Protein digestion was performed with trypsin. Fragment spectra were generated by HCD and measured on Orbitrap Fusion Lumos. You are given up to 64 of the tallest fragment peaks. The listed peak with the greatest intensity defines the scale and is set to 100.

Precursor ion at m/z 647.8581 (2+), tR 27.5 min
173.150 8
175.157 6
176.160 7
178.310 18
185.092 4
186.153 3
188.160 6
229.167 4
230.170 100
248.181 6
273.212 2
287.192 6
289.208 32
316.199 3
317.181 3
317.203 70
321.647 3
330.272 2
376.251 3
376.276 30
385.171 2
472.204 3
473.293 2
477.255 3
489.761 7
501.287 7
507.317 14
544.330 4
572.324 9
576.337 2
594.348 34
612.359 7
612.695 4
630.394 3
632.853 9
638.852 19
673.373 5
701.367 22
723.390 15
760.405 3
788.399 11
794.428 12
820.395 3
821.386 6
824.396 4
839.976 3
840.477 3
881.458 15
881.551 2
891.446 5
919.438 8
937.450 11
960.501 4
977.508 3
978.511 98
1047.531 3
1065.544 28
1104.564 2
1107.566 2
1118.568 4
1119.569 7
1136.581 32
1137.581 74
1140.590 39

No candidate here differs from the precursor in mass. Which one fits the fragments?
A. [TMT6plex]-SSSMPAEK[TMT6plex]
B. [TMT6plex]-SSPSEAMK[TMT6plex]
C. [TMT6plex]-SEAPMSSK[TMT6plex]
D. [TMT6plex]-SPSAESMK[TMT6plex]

D fits best. b and y ions that find a matching peak: 5 for A, 9 for B, 5 for C and 14 for D.

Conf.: high, 99%
Fragment assignments: tag ion at 230.170, y7 at 978.511, b1 at 317.203, y3 at 594.348, a1 at 289.208, y1 at 376.276, b5 at 701.367, p-H2O++ at 638.852, y6 at 881.458, y4 at 723.390, y2 at 507.317, y5 at 794.428, b6 at 788.399, b4 at 572.324, b7 at 919.438, b3 at 501.287, y7++ at 489.761, a7 at 891.446, a5 at 673.373, y7-H2O at 960.501, a4 at 544.330, internal PS at 185.092, a6 at 760.405, internal PSAES at 472.204, a3 at 473.293, y3-H2O at 576.337, internal PSAE at 385.171